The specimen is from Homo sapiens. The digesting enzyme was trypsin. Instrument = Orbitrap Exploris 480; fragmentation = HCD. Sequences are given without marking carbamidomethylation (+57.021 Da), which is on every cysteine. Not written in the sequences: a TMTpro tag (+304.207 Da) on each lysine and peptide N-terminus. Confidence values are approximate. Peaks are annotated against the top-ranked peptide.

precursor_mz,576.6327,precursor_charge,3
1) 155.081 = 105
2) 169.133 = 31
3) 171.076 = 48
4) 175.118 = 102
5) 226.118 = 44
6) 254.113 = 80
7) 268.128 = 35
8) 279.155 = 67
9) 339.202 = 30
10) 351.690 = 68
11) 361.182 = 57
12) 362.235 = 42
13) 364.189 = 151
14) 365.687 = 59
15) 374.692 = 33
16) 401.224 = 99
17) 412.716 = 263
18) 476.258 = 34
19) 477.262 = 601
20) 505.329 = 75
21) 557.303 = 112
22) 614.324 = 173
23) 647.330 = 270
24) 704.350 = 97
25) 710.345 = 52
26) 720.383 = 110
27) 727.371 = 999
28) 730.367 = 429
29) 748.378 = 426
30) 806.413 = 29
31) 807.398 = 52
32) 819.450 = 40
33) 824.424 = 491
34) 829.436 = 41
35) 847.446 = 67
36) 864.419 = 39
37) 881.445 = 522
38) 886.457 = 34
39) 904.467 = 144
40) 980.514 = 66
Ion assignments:
mz,ion
175.118,y1 +R
361.182,y3 +GE
557.303,y5 +PV
279.155,y5++
614.324,y6 +G
727.371,y7 +P(+15.99)
364.189,y7++
824.424,y8 +P
412.716,y8++
881.445,y9 +G
980.514,y10 +V
362.235,b1 +G
477.262,b2 +D
647.330,b4 +P(+15.99)G
748.378,b5 +T
847.446,b6 +V
904.467,b7 +G
710.345,y7-NH3
806.413,y8-H2O
807.398,y8-NH3
864.419,y9-NH3
730.367,b5-H2O
829.436,b6-H2O
886.457,b7-H2O
720.383,a5
819.450,a6
155.081,int. GP
171.076,int. P(+15.99)G
268.128,int. GPP(+15.99)
Likeliest peptide: GDP(+15.99)GTVGPP(+15.99)GPVGER
Chance of being right: 75%